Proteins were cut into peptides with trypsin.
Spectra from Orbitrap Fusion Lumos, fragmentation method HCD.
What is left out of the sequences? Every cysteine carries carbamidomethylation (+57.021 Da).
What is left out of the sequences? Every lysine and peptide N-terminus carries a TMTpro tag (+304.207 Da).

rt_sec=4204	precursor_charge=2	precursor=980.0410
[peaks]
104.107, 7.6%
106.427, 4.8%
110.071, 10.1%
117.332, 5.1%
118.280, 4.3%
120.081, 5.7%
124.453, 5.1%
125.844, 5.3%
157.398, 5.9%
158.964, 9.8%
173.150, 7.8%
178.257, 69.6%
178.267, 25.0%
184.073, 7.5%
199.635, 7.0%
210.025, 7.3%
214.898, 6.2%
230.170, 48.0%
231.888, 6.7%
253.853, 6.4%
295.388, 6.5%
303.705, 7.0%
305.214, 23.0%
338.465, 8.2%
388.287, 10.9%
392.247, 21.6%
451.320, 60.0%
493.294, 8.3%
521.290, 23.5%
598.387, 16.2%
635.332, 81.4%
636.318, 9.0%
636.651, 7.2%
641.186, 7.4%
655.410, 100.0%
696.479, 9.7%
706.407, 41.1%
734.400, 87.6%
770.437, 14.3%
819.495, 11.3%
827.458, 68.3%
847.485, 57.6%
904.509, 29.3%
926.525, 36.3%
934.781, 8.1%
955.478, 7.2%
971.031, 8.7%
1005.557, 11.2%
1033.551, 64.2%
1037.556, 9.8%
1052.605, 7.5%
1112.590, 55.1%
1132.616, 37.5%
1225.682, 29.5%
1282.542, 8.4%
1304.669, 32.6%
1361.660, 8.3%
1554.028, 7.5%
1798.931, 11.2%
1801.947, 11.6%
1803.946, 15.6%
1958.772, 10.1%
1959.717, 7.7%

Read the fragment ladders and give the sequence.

Precursor record: m/z 980.0410 | charge 2+ | neutral mass 1958.067 Da.

y-ion series, C-terminus onward, starting at 19.018 (water plus a proton):
y1 451.320: +432.302 = K(+304.21)
y2 598.387: +147.067 = F
y3 655.410: +57.023 = G
y4 770.437: +115.027 = D
y5 827.458: +57.021 = G
y6 926.525: +99.067 = V
y? 1112.590: +186.065 = possibly W, or A + D, or E + G
y? 1225.682: +113.092 = L/I
Whole peptide (MH+) minus the last y ion: 733.39 = a stretch that the mass alone does not identify

b series, N-terminal end first, starting from the mass of a proton (1.007):
b1 392.247: +391.240 = S with the terminal +304.21
b2 521.290: +129.043 = E
b3 635.332: +114.042 = N
b4 734.400: +99.068 = V
b5 847.485: +113.085 = L/I
b6 904.509: +57.024 = G
b7 1033.551: +129.042 = E
b8 1132.616: +99.065 = V
b10 1304.669: +172.053 = possibly D + G
Interval from the last b ion to the full peptide (MH+ less H2O): 636.40 = a stretch that the mass alone does not identify

Result: SENVLGEVGDGFK, 1958.061 Da (calculated). The ladders do not distinguish L from I.

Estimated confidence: firm, 99%
Interpreted peaks: Imm-F (120.081), intact tag (305.214), b1 (392.247), y1 (451.320), a2 (493.294), b2 (521.290), y2 (598.387), b3 (635.332), y3 (655.410), a4 (706.407), b4 (734.400), y4 (770.437), a5 (819.495), y5 (827.458), b5 (847.485), b6 (904.509), y6 (926.525), prec-18^2 (971.031), a7 (1005.557), b7 (1033.551), y7-18 (1037.556), y8 (1112.590), b8 (1132.616), y9 (1225.682), b10 (1304.669)